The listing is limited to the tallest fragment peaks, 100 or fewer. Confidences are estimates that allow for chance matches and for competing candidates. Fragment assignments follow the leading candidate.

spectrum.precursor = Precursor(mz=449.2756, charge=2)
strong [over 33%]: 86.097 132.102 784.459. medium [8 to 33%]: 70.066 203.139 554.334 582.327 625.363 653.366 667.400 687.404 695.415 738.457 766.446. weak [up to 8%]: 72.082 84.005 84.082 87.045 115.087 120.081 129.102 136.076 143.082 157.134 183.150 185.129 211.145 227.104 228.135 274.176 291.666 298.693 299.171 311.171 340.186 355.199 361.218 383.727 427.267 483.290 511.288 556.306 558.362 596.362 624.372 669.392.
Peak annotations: 132.102 y1 | 203.139 y2 | 274.176 y3 | 558.362 y6 | 687.404 y7 | 784.459 y8 | 211.145 b2 | 340.186 b3 | 624.372 b6 | 695.415 b7 | 766.446 b8 | 383.727 b8++ | 185.129 y2-H2O | 669.392 y7-H2O | 183.150 a2 | 738.457 a8 | 115.087 internal AA-CO | 143.082 internal AA | 227.104 internal PE | 228.135 internal GVA | 299.171 internal GVAA | 355.199 internal PEK | 511.288 internal PEKGV | 582.327 internal PEKGVA | 70.066 Imm-P | 72.082 Imm-V | 84.082 Imm-K-NH3 | 86.097 Imm-L/I
First choice: LPEKGVAAL
How sure: 0.99
Modified residues: none | Chemical formula: C41H72N10O12 | Bonds covered: 6 of 8 | Protein: Tripartite motif-containing protein 2 (TRIM2, Q9C040) | Residues: 69-77 | Precursor neutral mass: 896.537 Da

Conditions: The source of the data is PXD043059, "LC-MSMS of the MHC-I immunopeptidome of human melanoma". Species of origin: Homo sapiens. Experimental condition: extract: MHC class I immunoprecipitated peptides. Digestion: none; peptides measured without protease treatment. Data were collected on orbitrap.